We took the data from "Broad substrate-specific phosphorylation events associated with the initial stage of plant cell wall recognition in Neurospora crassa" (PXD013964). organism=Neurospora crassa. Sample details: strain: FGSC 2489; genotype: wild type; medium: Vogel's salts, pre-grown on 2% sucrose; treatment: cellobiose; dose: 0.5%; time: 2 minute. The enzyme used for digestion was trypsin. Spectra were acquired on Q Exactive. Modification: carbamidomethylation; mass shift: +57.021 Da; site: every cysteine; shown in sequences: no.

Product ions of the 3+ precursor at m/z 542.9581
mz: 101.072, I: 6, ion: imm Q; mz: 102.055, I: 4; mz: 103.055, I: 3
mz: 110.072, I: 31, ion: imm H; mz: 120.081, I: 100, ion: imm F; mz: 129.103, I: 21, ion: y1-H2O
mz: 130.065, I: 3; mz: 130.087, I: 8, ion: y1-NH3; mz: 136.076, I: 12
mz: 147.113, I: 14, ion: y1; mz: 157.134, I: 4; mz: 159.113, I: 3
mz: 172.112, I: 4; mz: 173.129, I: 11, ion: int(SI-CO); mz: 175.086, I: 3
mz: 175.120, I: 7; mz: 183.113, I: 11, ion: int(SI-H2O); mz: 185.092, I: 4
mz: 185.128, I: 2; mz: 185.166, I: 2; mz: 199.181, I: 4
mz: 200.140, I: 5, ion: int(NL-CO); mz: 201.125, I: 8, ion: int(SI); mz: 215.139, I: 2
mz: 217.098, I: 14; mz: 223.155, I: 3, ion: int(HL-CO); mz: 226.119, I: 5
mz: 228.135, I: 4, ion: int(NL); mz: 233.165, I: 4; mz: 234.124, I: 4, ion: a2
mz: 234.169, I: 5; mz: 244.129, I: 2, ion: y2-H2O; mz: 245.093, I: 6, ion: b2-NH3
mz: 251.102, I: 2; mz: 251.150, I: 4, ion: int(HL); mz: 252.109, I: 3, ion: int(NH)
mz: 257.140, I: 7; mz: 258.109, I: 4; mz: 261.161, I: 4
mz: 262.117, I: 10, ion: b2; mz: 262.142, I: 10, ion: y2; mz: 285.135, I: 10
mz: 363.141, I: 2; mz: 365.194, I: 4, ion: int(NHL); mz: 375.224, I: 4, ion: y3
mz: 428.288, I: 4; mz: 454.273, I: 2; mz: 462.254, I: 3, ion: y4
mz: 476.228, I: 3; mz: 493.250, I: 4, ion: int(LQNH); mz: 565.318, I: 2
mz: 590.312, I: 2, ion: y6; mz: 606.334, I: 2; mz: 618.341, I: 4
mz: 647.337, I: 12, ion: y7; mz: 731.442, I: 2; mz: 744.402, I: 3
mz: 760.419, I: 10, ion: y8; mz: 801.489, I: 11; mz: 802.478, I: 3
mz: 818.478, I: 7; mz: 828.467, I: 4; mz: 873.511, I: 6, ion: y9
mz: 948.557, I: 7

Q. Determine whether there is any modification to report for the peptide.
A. No, none.

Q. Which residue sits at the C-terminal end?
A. Lysine, symbol K.

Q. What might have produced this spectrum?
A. FNLQNHLLGGASIDK
Confidence: 0.99

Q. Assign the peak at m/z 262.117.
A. It is b2 at m/z 262.117: the first 2 residues (FN), charge 1+.

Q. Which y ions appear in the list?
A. y1, y2, y3, y4, y6, y7, y8 and y9.

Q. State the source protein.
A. 3-isopropylmalate dehydrogenase (leu-1, P34738), residues 39 to 53.